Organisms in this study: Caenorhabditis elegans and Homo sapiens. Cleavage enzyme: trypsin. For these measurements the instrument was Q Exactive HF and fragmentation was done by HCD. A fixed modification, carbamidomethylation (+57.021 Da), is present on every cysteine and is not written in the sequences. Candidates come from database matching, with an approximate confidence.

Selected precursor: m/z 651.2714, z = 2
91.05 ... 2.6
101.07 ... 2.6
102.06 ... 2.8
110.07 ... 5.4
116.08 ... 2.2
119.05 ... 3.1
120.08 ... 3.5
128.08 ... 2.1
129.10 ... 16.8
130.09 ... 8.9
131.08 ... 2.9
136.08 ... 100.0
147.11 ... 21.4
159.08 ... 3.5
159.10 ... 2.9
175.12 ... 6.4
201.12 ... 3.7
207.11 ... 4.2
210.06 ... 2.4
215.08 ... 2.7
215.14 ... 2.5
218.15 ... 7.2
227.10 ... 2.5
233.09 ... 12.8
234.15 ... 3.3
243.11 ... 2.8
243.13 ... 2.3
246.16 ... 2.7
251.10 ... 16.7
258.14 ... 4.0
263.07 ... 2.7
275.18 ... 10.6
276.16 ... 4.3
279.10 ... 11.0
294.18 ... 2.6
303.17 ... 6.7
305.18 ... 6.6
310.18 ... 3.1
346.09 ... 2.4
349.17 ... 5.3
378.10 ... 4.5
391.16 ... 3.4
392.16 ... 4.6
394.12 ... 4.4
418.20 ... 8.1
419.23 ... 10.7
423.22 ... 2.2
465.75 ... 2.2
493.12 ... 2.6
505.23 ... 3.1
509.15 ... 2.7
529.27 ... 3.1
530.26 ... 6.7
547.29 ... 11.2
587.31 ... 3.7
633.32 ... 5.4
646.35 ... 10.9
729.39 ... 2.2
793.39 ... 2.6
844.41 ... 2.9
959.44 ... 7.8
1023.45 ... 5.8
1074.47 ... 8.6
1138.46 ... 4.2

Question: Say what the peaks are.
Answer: [(147.11, "y1 +K"), (218.15, "y2 +A"), (305.18, "y3 +S"), (419.23, "y4 +N"), (547.29, "y5 +Q"), (646.35, "y6 +V"), (793.39, "y7 +M(+15.99)"), (1023.45, "y9 +DD"), (1138.46, "y10 +D"), (279.10, "b2 +YD"), (394.12, "b3 +D"), (509.15, "b4 +D"), (129.10, "y1-H2O"), (130.09, "y1-NH3"), (201.12, "y2-NH3"), (529.27, "y5-H2O"), (530.26, "y5-NH3"), (729.39, "y7-CH4SO"), (844.41, "y8-CH4SO"), (959.44, "y9-CH4SO"), (1074.47, "y10-CH4SO"), (251.10, "a2"), (131.08, "int. SA-CO"), (159.08, "int. SA"), (243.11, "int. QN"), (263.07, "int. DM(+15.99)"), (346.09, "int. DDD"), (378.10, "int. DDM(+15.99)"), (493.12, "int. DDDM(+15.99)"), (101.07, "imm Q"), (136.08, "imm Y")]

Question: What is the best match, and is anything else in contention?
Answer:
* YDDDM(+15.99)VQNSAK	99%

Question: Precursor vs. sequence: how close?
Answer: m/z (calc) = 651.2693; error = +3.1 ppm.

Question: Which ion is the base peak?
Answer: It is imm Y at m/z 136.08: the immonium ion of tyrosine.

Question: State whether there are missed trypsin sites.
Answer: Missed sites: 0.

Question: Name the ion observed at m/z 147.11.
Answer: m/z 147.11 is labelled y1, which refers to the last residue (K), charge 1+.